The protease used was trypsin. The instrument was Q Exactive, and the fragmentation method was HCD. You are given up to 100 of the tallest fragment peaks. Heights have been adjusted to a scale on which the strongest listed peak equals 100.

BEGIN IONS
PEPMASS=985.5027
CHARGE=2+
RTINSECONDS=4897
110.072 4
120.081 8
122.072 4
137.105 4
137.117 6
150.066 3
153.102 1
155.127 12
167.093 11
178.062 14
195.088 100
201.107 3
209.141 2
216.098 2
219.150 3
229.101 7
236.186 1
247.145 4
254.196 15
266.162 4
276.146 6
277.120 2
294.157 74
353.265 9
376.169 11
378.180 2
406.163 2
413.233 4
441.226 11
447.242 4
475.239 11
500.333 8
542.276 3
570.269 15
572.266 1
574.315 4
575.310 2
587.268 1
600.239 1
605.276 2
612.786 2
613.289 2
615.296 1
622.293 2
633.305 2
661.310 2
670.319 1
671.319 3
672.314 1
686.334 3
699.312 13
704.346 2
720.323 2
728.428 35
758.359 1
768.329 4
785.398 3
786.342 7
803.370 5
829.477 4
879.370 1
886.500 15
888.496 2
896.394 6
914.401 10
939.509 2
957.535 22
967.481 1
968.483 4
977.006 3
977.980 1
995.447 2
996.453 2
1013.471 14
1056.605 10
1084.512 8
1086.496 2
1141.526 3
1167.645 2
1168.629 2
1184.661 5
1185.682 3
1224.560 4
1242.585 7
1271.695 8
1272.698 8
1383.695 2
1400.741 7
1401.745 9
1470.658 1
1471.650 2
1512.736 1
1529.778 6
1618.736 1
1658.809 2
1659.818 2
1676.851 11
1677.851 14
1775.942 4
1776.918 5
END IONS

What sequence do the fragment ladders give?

The precursor has m/z 985.5027 and charge 2+, which gives a neutral mass of 1968.991 Da.

In the y series, reading runs from the C-terminus and begins at water plus a proton (19.018):
y1 155.127: +136.109 = K(+8.01)
y2 254.196: +99.069 = V
y3 353.265: +99.069 = V
y4 500.333: +147.068 = F
y6 728.428: +228.095 = a gap, perhaps D + L/I, or E + V, or M + P, or N + N
y7 829.477: +101.049 = T
y8 886.500: +57.023 = G
y9 957.535: +71.035 = A
y10 1056.605: +99.070 = V
y11 1184.661: +128.056 = Q
y12 1271.695: +87.034 = S
y13 1400.741: +129.046 = E
y14 1529.778: +129.037 = E
y15 1676.851: +147.073 = F
Last y ion to MH+: 293.15 = a gap, perhaps H + R

Reading from the N-terminal end, the b series starts at a proton (1.007):
b2 195.088: +194.081 = a gap, perhaps G + H
b3 294.157: +99.069 = V
b4 441.226: +147.069 = F
b5 570.269: +129.043 = E
b6 699.312: +129.043 = E
b7 786.342: +87.030 = S
b8 914.401: +128.059 = Q
b9 1013.471: +99.070 = V
b10 1084.512: +71.041 = A
b11 1141.526: +57.014 = G
b12 1242.585: +101.059 = T

That gives <194.081>VFEESQVAGT<228.095>FVVK(+8.01); these steps do not settle the rest.

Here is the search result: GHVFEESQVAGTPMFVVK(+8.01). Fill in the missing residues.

194.081 = GH (calculated 194.080)
228.095 = PM (calculated 228.093)
Calculated mass 1968.986 Da; observed 1968.991 Da.

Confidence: 0.99
Ion assignments:
195.088,b2+
294.157,b3+
728.428,y6+
957.535,y9+
886.500,y8+
570.269,b5+
254.196,y2+
1013.471,b9+
1677.851,y15+ iso1
699.312,b6+
155.127,y1+
167.093,a2+
441.226,b4+
475.239,int. PMFV
1676.851,y15+
376.169,int. PMF
914.401,b8+
1056.605,y10+
353.265,y3+
1401.745,y13+ iso1
1272.698,y12+ iso1
1271.695,y12+
1084.512,b10+
500.333,y4+
120.081,imm(F)
1242.585,b12+
229.101,int. PM
1400.741,y13+
786.342,b7+
1529.778,y14+
276.146,b3-H2O+
896.394,b8-H2O+
137.117,y1-H2O+
1184.661,y11+
110.072,imm(H)
266.162,a3+
413.233,a4+
1224.560,b12-H2O+
247.145,int. VF
768.329,b7-H2O+
829.477,y7+
671.319,a6+
542.276,a5+
201.107,int. PM-CO
1141.526,b11+
219.150,int. VF-CO
1167.645,y11-NH3+
1659.818,y15-NH3+
996.453,b9-NH3+
277.120,int. FE
406.163,int. FEE
216.098,int. SQ
613.289,b12-H2O++ iso1
612.786,b12-H2O++
661.310,b13-H2O++
670.319,b13++
236.186,y2-H2O+